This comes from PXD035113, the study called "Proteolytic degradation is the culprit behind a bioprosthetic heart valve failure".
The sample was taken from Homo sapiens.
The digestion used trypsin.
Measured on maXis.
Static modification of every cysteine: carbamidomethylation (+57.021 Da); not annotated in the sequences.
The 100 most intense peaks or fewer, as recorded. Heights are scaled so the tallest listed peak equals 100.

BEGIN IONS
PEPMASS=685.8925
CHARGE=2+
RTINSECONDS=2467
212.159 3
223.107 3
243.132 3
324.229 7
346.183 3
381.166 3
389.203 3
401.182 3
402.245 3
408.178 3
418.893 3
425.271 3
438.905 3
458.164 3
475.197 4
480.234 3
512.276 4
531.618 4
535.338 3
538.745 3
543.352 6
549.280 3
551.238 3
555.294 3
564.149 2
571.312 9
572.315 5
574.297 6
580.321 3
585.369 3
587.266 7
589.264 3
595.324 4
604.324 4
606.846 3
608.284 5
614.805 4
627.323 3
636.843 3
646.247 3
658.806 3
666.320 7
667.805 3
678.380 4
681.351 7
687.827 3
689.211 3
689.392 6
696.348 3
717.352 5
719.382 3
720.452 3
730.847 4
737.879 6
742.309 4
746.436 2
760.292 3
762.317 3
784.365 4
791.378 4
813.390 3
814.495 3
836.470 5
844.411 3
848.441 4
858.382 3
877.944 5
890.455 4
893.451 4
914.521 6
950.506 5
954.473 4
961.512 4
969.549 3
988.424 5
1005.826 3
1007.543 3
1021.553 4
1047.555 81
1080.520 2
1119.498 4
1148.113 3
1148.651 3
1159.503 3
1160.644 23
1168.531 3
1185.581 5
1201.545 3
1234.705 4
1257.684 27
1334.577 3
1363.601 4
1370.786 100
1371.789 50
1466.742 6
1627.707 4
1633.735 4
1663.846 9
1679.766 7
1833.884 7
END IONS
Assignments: y3 = 402.25, y6 = 689.39, y7 = 836.47, y8 = 950.51, y9 = 1047.56, y10 = 1160.64, y11 = 1257.68, b3 = 324.23, b9 = 969.55, precursor = 1370.79, precursor iso1 = 1371.79
Top candidate: LPLPNFSSLNLR (0.99)
Modified residues: none | Molecular formula: C63H103N17O17 | Theoretical neutral mass: 1369.7718 Da | Bond coverage: 7 of 11 | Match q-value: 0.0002 | Protein's organism: Homo sapiens | Specificity: one end was not made by the enzyme | Residues the ladder does not order: S7-L9, N10-R12